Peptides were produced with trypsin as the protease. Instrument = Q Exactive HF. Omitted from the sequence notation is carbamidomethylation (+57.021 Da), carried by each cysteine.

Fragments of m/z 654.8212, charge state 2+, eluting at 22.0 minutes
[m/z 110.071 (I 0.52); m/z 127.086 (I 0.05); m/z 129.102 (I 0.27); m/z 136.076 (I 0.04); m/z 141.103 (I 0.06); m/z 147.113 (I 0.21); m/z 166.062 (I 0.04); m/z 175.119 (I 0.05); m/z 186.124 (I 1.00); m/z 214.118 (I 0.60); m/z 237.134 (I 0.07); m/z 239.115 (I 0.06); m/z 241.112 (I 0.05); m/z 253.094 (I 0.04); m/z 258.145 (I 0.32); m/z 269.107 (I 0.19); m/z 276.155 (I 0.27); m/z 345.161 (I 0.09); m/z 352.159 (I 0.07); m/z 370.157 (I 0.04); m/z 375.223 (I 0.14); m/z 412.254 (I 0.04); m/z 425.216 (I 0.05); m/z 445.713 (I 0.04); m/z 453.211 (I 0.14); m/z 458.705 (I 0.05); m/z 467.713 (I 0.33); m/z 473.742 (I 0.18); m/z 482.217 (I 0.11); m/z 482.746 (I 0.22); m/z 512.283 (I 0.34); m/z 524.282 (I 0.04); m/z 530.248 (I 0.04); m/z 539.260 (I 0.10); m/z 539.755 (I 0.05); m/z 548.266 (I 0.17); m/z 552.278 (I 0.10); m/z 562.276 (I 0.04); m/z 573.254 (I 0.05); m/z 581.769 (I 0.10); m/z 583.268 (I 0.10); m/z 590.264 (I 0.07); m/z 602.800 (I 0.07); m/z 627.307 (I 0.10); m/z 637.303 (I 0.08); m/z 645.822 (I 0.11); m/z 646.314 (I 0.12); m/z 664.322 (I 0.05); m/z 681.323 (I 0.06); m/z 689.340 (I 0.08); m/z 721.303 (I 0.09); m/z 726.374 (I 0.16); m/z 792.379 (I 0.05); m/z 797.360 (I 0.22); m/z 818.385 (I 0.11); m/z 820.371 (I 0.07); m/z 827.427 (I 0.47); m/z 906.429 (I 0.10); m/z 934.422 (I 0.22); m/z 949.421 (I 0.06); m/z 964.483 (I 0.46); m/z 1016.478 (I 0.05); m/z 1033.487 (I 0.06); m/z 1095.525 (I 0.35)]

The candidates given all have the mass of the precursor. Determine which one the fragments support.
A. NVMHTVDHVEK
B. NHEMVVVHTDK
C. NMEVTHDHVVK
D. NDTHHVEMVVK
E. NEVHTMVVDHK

A, NVMHTVDHVEK. b and y ion matches: 20 for A, 2 for B, 2 for C, 2 for D and 2 for E.

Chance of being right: 99%
Fragment matches: 147.11 y1 | 276.16 y2 | 375.22 y3 | 512.28 y4 | 627.31 y5 | 726.37 y6 | 827.43 y7 | 964.48 y8 | 482.75 y8^2 | 1095.53 y9 | 548.27 y9^2 | 214.12 b2 | 345.16 b3 | 482.22 b4 | 583.27 b5 | 797.36 b7 | 934.42 b8 | 467.71 b8^2 | 1033.49 b9 | 581.77 b10^2 | 129.10 y1-H2O | 258.15 y2-H2O | 473.74 y8-H2O^2 | 539.26 y9-H2O^2 | 539.76 y9-NH3^2 | 664.32 b6-H2O | 458.71 b8-H2O^2 | 573.25 b10-NH3^2 | 186.12 a2 | 906.43 a8 | 645.82 prec-H2O^2 | 646.31 prec-NH3^2 | 237.13 internal HV | 239.12 internal HT | 241.11 internal MH-CO | 253.09 internal DH | 269.11 internal MH | 352.16 internal VDH | 370.16 internal MHT | 453.21 internal HTVD | 110.07 immonium H